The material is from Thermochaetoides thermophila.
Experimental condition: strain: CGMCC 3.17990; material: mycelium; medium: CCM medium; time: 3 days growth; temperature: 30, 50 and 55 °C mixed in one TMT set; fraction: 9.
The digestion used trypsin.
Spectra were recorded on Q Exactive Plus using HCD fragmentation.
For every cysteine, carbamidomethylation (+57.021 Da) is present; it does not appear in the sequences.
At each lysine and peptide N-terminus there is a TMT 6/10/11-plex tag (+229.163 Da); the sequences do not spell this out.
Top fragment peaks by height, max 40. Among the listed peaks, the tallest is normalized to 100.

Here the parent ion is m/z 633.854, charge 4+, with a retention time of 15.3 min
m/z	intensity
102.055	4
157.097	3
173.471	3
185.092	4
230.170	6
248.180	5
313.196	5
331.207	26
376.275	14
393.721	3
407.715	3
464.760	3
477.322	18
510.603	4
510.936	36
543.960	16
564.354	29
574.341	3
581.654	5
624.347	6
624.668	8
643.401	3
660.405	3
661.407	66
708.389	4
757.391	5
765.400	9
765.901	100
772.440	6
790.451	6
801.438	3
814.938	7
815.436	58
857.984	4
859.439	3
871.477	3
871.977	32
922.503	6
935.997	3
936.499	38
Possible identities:
#1 RKPGMEEEDVLEPSTK, very strong, 99%
Calculated mass: 2531.3874 Da; Explained intensity: 86%; Bonds covered: 8 of 15; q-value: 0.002; Neutral mass: 2531.387 Da; Residues whose order the peaks leave open: R1-E8
Matched peaks:
765.901 b9++
661.407 y4
815.436 b10++
936.499 b12++
510.936 b9+++
871.977 b11++
564.354 y3
331.207 y4++
477.322 y2
543.960 b10+++
376.275 y1
624.668 b12+++
790.451 y5
772.440 y5-H2O
230.170 intact tag
581.654 b11+++
757.391 b9-NH3++
102.055 imm E
185.092 internal PS
708.389 b8++
157.097 internal PS-CO
643.401 y4-H2O